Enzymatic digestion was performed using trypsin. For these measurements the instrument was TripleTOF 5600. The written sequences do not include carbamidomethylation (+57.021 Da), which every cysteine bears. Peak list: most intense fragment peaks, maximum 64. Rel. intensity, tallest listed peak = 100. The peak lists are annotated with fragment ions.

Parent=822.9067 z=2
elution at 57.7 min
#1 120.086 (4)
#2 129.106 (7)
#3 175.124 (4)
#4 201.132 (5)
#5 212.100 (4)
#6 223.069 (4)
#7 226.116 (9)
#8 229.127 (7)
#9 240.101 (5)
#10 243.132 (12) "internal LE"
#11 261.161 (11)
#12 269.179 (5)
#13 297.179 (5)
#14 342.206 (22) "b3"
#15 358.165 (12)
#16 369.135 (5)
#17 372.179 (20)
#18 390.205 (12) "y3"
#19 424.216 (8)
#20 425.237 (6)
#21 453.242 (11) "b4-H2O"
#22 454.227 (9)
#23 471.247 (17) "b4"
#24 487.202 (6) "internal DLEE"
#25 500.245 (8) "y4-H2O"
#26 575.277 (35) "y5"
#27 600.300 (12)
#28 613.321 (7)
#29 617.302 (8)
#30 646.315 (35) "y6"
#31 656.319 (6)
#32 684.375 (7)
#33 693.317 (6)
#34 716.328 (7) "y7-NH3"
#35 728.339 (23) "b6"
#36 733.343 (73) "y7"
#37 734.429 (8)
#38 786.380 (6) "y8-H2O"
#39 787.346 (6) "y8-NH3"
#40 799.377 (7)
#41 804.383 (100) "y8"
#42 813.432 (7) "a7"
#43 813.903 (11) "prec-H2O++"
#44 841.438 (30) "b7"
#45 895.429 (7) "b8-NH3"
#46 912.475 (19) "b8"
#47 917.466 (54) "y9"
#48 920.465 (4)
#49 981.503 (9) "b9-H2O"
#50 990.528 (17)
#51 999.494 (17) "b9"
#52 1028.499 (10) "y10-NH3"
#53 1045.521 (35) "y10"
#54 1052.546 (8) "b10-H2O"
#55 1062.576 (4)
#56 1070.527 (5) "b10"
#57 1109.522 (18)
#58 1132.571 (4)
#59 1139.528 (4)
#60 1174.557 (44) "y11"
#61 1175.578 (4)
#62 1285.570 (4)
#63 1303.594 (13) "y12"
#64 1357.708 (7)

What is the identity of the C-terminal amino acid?
Lysine, K.

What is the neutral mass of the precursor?
Using (m/z − 1.00728) × 2, the mass is 1643.799 Da.

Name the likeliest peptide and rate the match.
LDLEEQLASAGQENK
Assignment confidence: high
Next best: none in contention

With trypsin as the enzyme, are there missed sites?
None present.

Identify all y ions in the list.
y3, y5, y6, y7, y8, y9, y10, y11 and y12.

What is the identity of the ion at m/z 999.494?
m/z 999.494 represents b9, namely the first 9 residues (LDLEEQLAS), charge 1+.